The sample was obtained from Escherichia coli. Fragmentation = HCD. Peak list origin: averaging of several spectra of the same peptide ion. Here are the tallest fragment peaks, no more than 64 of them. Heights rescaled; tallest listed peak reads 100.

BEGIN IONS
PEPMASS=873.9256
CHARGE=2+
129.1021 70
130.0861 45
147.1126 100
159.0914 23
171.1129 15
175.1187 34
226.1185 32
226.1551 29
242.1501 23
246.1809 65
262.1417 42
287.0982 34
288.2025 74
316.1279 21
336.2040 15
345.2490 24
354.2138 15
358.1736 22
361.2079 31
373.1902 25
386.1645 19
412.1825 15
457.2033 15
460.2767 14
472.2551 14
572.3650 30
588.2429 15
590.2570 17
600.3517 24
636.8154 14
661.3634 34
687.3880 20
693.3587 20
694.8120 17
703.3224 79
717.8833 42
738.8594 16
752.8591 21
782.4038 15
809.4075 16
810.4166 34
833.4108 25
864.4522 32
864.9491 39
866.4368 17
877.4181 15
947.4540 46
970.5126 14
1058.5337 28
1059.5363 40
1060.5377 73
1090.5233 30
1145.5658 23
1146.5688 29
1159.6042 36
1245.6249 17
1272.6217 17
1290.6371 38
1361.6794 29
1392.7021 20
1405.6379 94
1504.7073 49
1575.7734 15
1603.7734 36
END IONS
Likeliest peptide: GNN(deam)VAMVINGDQGTISR
Estimated probability: 0.60
Runners-up: GN(deam)NVAMVINGDQGTISR (0.25); GDNVAMVINGDQGTISR (0.15)
Fragment assignments under the best match:
175.1187  y1 +R
661.3634  y6
833.4108  y8 +GD
947.4540  y9 +N
1060.5377  y10 +I
1159.6042  y11 +V
1290.6371  y12 +M
1361.6794  y13 +A
1575.7734  y15 +N(deam)V
287.0982  b3 +GNN(deam)
386.1645  b4 +V
457.2033  b5 +A
588.2429  b6 +M
1272.6217  y12-H2O
636.8154  y12-H2O 2+
358.1736  a4